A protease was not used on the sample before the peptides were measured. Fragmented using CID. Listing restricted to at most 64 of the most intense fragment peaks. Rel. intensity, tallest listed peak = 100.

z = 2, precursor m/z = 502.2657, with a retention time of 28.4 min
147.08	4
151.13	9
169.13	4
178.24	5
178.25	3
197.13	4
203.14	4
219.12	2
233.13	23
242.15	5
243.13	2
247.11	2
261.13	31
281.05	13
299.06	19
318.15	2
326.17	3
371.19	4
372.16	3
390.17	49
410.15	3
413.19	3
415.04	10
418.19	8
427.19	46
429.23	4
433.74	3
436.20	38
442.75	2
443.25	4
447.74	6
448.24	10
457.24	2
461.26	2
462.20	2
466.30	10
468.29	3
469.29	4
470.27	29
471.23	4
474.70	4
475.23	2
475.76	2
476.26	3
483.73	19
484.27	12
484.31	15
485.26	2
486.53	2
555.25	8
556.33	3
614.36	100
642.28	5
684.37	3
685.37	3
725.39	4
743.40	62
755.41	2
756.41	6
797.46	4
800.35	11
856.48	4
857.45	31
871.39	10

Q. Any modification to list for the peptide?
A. Yes, it is modified: oxidation on M1.

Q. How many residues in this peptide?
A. Length: 8 residues.

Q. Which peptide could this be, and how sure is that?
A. M(ox)IEPRTLQ [near certain, 99%]

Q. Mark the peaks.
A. y5+ at 614.36, y6+ at 743.40, b3+ at 390.17, b2+ at 261.13, b7+ at 857.45, prec-CH4SO++ at 470.27, a2+ at 233.13, y2-H2O+ at 242.15, b7++ at 429.23, b2-CH4SO+ at 197.13, y6-H2O+ at 725.39, y1+ at 147.08, PRTL internal at 468.29, b3-CH4SO+ at 326.17, b3-H2O+ at 372.16, y2-NH3+ at 243.13
Looks chimeric with: DRDPASGTAL/2 at m/z 501.75, with y2+ at 203.14, y5+ at 448.24, b5+ at 555.25, b6+ at 642.28, b8+ at 800.35, b9+ at 871.39